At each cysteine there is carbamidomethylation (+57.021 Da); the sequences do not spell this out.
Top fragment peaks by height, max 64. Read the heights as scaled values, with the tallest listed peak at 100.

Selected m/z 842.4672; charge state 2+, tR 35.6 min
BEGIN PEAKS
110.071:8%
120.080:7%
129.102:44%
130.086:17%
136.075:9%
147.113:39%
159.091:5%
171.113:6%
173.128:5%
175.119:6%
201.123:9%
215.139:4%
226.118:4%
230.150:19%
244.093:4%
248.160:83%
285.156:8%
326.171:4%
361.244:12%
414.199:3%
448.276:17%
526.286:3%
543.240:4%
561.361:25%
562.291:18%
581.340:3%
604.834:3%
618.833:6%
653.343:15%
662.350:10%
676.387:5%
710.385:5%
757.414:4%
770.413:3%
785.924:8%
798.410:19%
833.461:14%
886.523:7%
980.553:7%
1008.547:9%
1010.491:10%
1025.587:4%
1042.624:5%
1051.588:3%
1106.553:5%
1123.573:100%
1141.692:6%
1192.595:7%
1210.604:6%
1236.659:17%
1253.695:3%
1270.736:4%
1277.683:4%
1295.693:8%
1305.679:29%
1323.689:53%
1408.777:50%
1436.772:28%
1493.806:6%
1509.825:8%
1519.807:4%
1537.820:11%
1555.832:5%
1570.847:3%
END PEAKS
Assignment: IGNEEVRPIDISITK
Posterior probability: 99%
Other contenders: none
Modifications: none
Molecular formula: C73H126N20O25
Monoisotopic mass: 1682.9203 Da
Precursor mass error: -0.3 ppm
Explained intensity: 89%
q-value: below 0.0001
Species: Prevotella intermedia
Peak labels: y1 at 147.11 | y2 at 248.16 | y3 at 361.24 | y4 at 448.28 | y5 at 561.36 | y6 at 676.39 | y8 at 886.52 | y9 at 1042.62 | y10 at 1141.69 | y11 at 1270.74 | y13(2+) at 757.41 | y14 at 1570.85 | y14(2+) at 785.92 | b2 at 171.11 | b3 at 285.16 | b4 at 414.20 | b5 at 543.24 | b7 at 798.41 | b9 at 1008.55 | b10 at 1123.57 | b10(2+) at 562.29 | b11 at 1236.66 | b11(2+) at 618.83 | b12 at 1323.69 | b12(2+) at 662.35 | b13 at 1436.77 | b14 at 1537.82 | y1-18 at 129.10 | y1-17 at 130.09 | y2-18 at 230.15 | b10-17 at 1106.55 | b12-18 at 1305.68 | b12-18(2+) at 653.34 | b14-18 at 1519.81 | a7 at 770.41 | a9 at 980.55 | a12 at 1295.69 | a13 at 1408.78 | a14 at 1509.83 | parent-18(2+) at 833.46 | int(IS-28) at 173.13 | int(IS) at 201.12 | int(IT) at 215.14 | int(NE) at 244.09 | int(PID) at 326.17 | int(PIDIS) at 526.29

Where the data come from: The sample originates from Prevotella intermedia ATCC 25611 = DSM 20706. Recorded for this sample: strain: ATCC 25611; medium: brain-heart infusion and tryptic soy broth with hemin, vitamin K and cysteine; time: 24 h growth. Proteins were digested with trypsin. The mass spectrometer was Orbitrap Fusion Lumos.